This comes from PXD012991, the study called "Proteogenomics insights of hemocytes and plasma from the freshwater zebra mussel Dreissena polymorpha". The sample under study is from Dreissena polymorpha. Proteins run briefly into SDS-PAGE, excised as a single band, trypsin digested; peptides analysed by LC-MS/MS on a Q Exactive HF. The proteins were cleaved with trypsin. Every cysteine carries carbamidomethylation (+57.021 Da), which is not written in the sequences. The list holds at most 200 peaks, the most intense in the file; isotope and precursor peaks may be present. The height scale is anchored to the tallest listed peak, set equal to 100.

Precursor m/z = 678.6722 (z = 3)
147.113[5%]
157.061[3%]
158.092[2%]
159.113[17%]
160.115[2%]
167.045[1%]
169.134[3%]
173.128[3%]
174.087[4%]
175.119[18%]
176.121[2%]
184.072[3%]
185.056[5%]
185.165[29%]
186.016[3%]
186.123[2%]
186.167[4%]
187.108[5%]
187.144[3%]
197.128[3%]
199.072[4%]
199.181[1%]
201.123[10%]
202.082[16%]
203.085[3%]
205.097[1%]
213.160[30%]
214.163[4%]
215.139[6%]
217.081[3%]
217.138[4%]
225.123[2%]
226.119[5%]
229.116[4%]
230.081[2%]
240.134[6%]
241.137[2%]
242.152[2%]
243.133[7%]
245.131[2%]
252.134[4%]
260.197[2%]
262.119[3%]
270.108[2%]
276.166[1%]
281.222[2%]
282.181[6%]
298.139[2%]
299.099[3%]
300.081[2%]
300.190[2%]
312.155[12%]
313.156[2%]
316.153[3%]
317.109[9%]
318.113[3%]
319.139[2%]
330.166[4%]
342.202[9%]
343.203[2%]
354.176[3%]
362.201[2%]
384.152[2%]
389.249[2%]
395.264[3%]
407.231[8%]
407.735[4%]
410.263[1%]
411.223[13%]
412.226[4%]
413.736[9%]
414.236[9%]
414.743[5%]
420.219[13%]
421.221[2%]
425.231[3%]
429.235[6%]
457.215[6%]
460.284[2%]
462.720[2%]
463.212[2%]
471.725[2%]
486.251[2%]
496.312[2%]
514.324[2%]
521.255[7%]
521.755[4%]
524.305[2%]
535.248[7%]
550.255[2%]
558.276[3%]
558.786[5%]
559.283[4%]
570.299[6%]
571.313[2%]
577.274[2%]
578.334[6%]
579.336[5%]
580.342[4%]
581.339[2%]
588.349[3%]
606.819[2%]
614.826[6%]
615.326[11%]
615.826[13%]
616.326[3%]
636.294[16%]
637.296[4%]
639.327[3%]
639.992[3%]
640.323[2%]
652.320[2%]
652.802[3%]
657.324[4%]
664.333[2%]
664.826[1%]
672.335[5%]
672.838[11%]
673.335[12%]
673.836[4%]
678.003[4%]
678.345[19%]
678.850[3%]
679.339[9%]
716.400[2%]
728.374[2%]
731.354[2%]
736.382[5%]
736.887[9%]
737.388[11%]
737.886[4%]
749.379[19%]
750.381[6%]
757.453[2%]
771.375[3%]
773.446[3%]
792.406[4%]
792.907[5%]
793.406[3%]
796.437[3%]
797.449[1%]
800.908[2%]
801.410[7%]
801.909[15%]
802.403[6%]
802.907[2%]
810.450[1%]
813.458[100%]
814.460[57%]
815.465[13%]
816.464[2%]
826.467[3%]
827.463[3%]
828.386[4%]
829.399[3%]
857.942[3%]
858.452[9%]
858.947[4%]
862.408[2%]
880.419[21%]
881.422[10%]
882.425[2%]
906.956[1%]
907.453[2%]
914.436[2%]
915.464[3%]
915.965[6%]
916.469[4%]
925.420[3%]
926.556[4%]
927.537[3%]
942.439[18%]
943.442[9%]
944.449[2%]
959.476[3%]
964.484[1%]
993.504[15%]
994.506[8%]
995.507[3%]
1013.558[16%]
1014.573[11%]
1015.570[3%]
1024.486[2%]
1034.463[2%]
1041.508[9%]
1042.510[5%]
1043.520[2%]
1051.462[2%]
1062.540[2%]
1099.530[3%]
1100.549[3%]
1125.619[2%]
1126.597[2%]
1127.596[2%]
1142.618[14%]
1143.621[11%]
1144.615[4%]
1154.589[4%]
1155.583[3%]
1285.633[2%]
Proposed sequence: NRADISNGNVLMLTDSSAR (prob. 0.99)
Modifications: none
Molecular formula: C81H140N28O31S
Theoretical neutral mass: 2032.9960 Da
Explained intensity: 23%
Backbone bonds with an ion: 11 of 18
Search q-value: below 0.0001
Species: Dreissena polymorpha
Stretches of unproven order: N1-D4, S6-N7, G8-N9, S16-A18
Ions assigned: 158.09 y1-NH3, 175.12 y1, 176.12 y1+i, 298.14 internal DIS-H2O, 312.16 internal LTD-H2O, 313.16 internal LTD-H2O+i, 316.15 internal DIS, 330.17 internal LTD, 420.22 y4, 421.22 y4+i, 457.22 b4, 462.72 b9-H2O(2+), 463.21 b9-NH3(2+), 471.73 b9(2+), 521.26 b10(2+), 521.76 b10(2+)+i, 535.25 y5, 570.30 b5, 636.29 y6, 637.30 y6+i, 639.33 b6-H2O, 749.38 y7, 750.38 y7+i, 771.38 b7, 862.41 y8-H2O, 880.42 y8, 881.42 y8+i, 882.43 y8+2i, 925.42 b9-NH3, 942.44 b9, 943.44 b9+i, 944.45 b9+2i, 993.50 y9, 994.51 y9+i, 995.51 y9+2i, 1024.49 b10-NH3, 1041.51 b10, 1042.51 b10+i, 1043.52 b10+2i, 1126.60 a11, 1127.60 a11+i, 1154.59 b11, 1155.58 b11+i, 1285.63 b12
Further peaks fit a co-eluting peptide: VLESIPQQALTR, 2+, precursor 677.89. Ions: 213.16 b2, 276.17 y2, 342.20 b3, 389.25 y3, 429.24 b4, 460.28 y4, 588.35 y5, 716.40 y6, 813.46 y7, 1142.62 y10